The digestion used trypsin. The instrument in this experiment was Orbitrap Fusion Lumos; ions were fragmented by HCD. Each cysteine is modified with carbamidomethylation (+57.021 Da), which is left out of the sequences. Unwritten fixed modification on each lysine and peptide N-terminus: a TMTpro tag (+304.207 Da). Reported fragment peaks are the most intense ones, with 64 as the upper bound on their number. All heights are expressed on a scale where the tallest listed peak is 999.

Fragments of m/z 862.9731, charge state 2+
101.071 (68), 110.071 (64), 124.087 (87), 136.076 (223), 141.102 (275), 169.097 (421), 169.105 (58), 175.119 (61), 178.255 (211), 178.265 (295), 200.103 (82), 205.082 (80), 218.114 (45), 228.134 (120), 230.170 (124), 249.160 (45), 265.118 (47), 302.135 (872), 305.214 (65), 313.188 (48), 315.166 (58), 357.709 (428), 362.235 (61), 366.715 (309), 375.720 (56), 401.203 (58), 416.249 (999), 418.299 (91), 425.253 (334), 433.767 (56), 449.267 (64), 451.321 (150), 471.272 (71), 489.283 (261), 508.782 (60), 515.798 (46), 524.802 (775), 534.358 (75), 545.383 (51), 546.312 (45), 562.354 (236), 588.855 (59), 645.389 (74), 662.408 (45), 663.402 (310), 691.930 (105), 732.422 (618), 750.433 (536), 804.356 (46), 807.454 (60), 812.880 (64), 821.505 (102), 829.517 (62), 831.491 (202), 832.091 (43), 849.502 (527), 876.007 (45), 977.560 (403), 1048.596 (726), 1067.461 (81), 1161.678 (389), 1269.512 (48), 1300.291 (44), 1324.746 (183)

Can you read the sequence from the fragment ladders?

A neutral mass of 1723.932 Da follows from the precursor at m/z 862.9731 with charge 2+.

y ladder (C-terminus first), start = water + proton (19.018):
y(n) 205.082: +186.064 = a gap that could be W, or A + D, or E + G
y(n) 302.135: +97.053 = P
y(n) 401.203: +99.068 = V
Beyond the last y ion, up to the whole peptide (MH+): 1323.74 = a gap that this step does not resolve

Reading from the N-terminal end, the b series starts at a proton (1.007):
b1 362.235: +361.228 = G with the terminal +304.21
b2 449.267: +87.032 = S
b3 562.354: +113.087 = L/I
b4 663.402: +101.048 = T
b5 750.433: +87.031 = S
b6 849.502: +99.069 = V
b7 977.560: +128.058 = Q
b8 1048.596: +71.036 = A
b9 1161.678: +113.082 = L/I
b10 1324.746: +163.068 = Y

Together the steps give GSLTSVQALYVP{186.064}, with each open stretch written as its mass. I and L are not distinguished.

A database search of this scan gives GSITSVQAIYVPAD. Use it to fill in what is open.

186.064 = AD (calculated 186.064)
The peptide's calculated mass is 1723.932 Da.

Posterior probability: 99%
Matched peaks: 101.071 is imm(Q); 136.076 is imm(Y); 141.102 is internal PA-CO; 169.097 is internal PA; 200.103 is internal QA; 205.082 is y2; 228.134 is internal VQ; 302.135 is y3; 305.214 is tag ion; 313.188 is internal QAI; 315.166 is internal SVQ; 362.235 is b1; 401.203 is y4; 449.267 is b2; 534.358 is a3; 562.354 is b3; 645.389 is b4-H2O; 663.402 is b4; 732.422 is b5-H2O; 750.433 is b5; 821.505 is a6; 831.491 is b6-H2O; 849.502 is b6; 977.560 is b7; 1048.596 is b8; 1161.678 is b9; 1324.746 is b10